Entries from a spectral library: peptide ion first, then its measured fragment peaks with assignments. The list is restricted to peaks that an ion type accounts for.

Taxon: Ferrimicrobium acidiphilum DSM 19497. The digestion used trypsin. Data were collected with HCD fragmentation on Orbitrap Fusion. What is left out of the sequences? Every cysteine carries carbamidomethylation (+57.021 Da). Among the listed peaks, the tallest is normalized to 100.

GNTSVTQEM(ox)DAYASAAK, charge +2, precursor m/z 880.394
1301.571 | 100% [y12] / 1072.465 | 38% [y10] / 1237.571 | 35% [y12-CH4SO] /
1200.523 | 27% [y11] / 943.422 | 22% [y9] / 342.141 | 18% [b4-H2O] /
441.211 | 17% [b5-H2O] / 1400.640 | 16% [y13] / 447.258 | 15% [y5] /
1008.465 | 15% [y10-CH4SO] / 376.220 | 14% [y4] / 610.320 | 14% [y6] /
796.386 | 11% [y8] / 681.360 | 11% [y7] / 1183.501 | 11% [y11-NH3] /
651.290 | 10% [y12^2] / 1487.670 | 10% [y14] / 1136.523 | 9% [y11-CH4SO] /
273.120 | 9% [b3] / 218.150 | 8% [y2] / 172.072 | 7% [b2] /
1336.642 | 7% [y13-CH4SO] / 871.890 | 6% [prec-NH3^2] / 289.188 | 6% [y3] /
1284.556 | 6% [y12-NH3] / 1283.557 | 6% [y12-H2O] / 542.259 | 5% [b6-H2O] /
1182.521 | 5% [y11-H2O] / 1054.450 | 5% [y10-H2O] / 255.109 | 5% [b3-H2O] /
1423.678 | 4% [y14-CH4SO] / 871.395 | 4% [prec-H2O^2] / 230.113 | 4% [internal TQ] /
560.267 | 4% [b6] / 360.152 | 4% [b4] / 785.857 | 4% [y15-H2O^2] /
459.222 | 4% [b5] / 147.113 | 3% [y1] / 431.228 | 3% [a5] /
591.759 | 3% [y11-H2O^2] / 543.244 | 3% [b6-NH3] / 700.822 | 2% [y13^2]
Confidence in the match: 99%